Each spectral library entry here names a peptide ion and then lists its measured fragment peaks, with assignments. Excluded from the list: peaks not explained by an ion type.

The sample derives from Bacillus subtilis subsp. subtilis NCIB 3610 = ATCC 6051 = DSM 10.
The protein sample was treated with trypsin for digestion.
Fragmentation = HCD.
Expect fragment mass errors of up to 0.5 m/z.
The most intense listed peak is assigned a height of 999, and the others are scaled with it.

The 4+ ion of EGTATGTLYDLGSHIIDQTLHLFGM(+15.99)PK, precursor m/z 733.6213
226.2 ... 357 [y2-H2O]
244.2 ... 825 [y2]
270.1 ... 999 [b3-H2O]
288.1 ... 571 [b3]
442.1 ... 598 [b5-H2O]
556.1 ... 448 [y14+++]
585.1 ... 480 [y15+++]
595.2 ... 724 [y5]
680.1 ... 558 [y18+++]
708.3 ... 708 [y6]
845.3 ... 454 [y7]
846.4 ... 307 [y7 iso1]
858.6 ... 834 [y23+++]
877.2 ... 380 [y15++]
905.9 ... 326 [y16++]
962.2 ... 503 [y17++]
1101.4 ... 785 [y19++]
Confidence in the match: 0.99

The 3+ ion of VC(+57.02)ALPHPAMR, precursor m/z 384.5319
232.1 ... 406 [a2]
237.8 ... 112 [y4++]
306.4 ... 253 [y5++]
354.8 ... 435 [y6++]
377.1 ... 78 [y3]
411.3 ... 81 [y7++]
444.1 ... 22 [b4]
457.1 ... 91 [y4-NH3]
458.1 ... 27 [y4-NH3 iso1]
474.1 ... 999 [y4]
475.1 ... 246 [y4 iso1]
526.9 ... 94 [y9++]
611.2 ... 143 [y5]
612.3 ... 37 [y5 iso1]
708.3 ... 777 [y6]
709.3 ... 257 [y6 iso1]
821.3 ... 69 [y7]
822.3 ... 34 [y7 iso1]
Confidence in the match: 0.99

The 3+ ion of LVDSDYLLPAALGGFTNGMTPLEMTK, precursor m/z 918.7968
213.2 ... 236 [b2]
248.2 ... 220 [y2]
328.1 ... 143 [b3]
379.2 ... 417 [y3]
410.3 ... 184 [y7++]
508.2 ... 199 [y4]
530.2 ... 227 [b5]
675.3 ... 148 [b6-H2O]
718.3 ... 999 [y6]
719.3 ... 355 [y6 iso1]
788.4 ... 148 [b7-H2O]
806.4 ... 637 [b7]
819.3 ... 390 [y7]
901.4 ... 226 [b8-H2O]
950.4 ... 212 [y8]
1007.4 ... 317 [y9]
1121.5 ... 287 [y10]
Confidence in the match: 0.99